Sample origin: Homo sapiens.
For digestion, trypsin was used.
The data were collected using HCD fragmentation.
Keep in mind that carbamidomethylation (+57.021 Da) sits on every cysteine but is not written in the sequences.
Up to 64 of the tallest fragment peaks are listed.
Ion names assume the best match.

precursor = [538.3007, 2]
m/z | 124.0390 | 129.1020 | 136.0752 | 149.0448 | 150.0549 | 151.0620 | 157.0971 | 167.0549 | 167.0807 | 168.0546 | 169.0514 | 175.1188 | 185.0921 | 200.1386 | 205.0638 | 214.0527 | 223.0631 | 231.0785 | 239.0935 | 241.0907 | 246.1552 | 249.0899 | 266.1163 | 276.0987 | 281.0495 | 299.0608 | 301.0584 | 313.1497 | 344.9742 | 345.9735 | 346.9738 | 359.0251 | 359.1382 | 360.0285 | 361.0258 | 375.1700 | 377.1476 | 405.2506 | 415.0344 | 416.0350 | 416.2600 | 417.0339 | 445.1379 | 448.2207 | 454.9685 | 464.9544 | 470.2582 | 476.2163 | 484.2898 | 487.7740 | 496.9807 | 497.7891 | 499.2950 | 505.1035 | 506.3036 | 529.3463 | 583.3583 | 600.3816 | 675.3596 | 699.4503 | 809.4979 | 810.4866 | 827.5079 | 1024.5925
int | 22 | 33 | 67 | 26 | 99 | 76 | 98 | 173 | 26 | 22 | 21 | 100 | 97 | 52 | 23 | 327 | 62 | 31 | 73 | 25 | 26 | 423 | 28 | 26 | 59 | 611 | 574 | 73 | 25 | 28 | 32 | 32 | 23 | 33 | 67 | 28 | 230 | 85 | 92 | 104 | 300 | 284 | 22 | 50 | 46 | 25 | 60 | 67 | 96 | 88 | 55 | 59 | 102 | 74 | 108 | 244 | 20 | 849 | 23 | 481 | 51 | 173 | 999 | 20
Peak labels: 827.5079 y8; 600.3816 y6; 699.4503 y7; 249.0899 b2; 416.2600 y4; 529.3463 y5; 377.1476 b3; 810.4866 y8-NH3; 506.3036 precursor-CH4SO²⁺; 175.1188 y1; 185.0921 b2-CH4SO; 487.7740 y9²⁺; 313.1497 b3-CH4SO; 476.2163 b4; 448.2207 a4; 231.0785 b2-H2O; 375.1700 internal M[Oxidation]QV; 276.0987 internal M[Oxidation]Q; 246.1552 y2; 359.1382 b3-H2O; 583.3583 y6-NH3
Candidates:
1) TM[Oxidation]QVALGLAR: 0.99
Mods: oxidation on M2
Chemical formula: C45H82N14O14S
Calculated monoisotopic mass: 1074.5856 Da
Precursor error: +1.2 ppm
Matched intensity: 53%
Cleavages seen: 8 of 9
Residues whose order the peaks leave open: G7-L8